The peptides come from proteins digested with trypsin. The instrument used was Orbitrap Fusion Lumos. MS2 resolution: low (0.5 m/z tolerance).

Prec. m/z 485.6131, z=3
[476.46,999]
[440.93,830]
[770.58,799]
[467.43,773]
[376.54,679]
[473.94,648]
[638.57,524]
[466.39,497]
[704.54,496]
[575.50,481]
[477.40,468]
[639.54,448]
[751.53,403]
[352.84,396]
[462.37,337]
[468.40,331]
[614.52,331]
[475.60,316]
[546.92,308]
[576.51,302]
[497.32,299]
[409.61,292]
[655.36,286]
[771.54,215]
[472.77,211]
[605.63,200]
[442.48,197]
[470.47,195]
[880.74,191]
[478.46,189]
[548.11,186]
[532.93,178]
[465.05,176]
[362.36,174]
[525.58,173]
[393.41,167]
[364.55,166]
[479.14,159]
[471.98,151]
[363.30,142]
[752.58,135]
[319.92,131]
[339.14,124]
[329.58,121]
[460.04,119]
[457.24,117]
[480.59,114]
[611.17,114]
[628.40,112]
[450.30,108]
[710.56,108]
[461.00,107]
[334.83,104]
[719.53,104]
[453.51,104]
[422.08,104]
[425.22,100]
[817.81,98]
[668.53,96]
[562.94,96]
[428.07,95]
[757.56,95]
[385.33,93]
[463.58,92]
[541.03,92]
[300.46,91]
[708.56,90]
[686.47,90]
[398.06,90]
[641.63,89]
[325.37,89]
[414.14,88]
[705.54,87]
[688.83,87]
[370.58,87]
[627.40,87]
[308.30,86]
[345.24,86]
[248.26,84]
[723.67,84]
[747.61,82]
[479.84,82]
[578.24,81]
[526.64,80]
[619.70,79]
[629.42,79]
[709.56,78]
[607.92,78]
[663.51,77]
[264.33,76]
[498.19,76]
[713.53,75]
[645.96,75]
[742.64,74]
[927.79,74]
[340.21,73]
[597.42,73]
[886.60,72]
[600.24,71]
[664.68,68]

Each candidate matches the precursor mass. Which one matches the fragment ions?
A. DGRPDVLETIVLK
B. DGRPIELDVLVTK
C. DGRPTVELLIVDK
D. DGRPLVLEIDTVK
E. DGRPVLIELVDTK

E
Matched fragment ions of the b and y series: 5 for A, 8 for B, 8 for C, 17 for D and 20 for E.

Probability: 0.99
Ions assigned: y2 = 248.26 | b6++ = 319.92 | y6++ = 352.84 | y3 = 363.30 | b7++ = 376.54 | y7++ = 409.61 | b8++ = 440.93 | y4 = 462.37 | b10++ = 546.92 | y5 = 575.50 | b6 = 638.57 | b12-H2O++ = 645.96 | y6 = 704.54 | y6 isotope = 705.54 | b7 = 751.53 | b7 isotope = 752.58